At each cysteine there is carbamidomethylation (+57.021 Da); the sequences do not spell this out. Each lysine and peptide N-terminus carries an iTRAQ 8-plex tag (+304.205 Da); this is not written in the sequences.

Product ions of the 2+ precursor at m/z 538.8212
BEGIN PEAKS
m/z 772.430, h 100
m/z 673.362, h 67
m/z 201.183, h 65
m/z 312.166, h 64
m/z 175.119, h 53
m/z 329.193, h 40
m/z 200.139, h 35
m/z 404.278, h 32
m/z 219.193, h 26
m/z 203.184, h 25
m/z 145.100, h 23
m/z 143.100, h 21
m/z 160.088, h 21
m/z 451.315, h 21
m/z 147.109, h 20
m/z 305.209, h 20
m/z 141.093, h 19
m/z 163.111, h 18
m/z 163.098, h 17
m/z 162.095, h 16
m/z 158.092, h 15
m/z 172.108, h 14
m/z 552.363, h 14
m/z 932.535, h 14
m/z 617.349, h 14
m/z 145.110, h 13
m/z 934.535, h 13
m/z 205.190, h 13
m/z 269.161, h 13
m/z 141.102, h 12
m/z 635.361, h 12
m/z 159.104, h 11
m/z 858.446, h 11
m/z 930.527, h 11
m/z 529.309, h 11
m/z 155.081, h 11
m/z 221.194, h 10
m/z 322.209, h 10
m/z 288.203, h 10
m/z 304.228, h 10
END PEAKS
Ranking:
#1 VGSSLPGR: 99%
Modified residues: only the fixed ones
Calculated mass: 1075.6293 Da
Mass error: -1.3 ppm
Matched intensity: 33%
Bond coverage: 5 of 7
Source protein: Basement membrane-specific heparan sulfate proteoglycan core protein (HSPG2, P98160)
Protein positions: 3335-3342
Species: Homo sapiens
Order taken from the database: G2-S3, P6-G7
Peak identities: 158.092 -> y1-NH3, 175.119 -> y1, 312.166 -> y3-NH3, 329.193 -> y3, 404.278 -> b1, 529.309 -> y5, 617.349 -> b4-H2O, 635.361 -> b4, 673.362 -> y7

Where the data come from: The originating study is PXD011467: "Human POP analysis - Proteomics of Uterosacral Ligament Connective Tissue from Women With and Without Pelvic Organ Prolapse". The analysed material came from Homo sapiens. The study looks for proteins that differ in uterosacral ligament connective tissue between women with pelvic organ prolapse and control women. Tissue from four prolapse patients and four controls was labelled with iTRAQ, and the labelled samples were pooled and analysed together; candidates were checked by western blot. Sample details: material: uterosacral ligament connective tissue. Digestion enzyme: trypsin. Acquired on Q Exactive.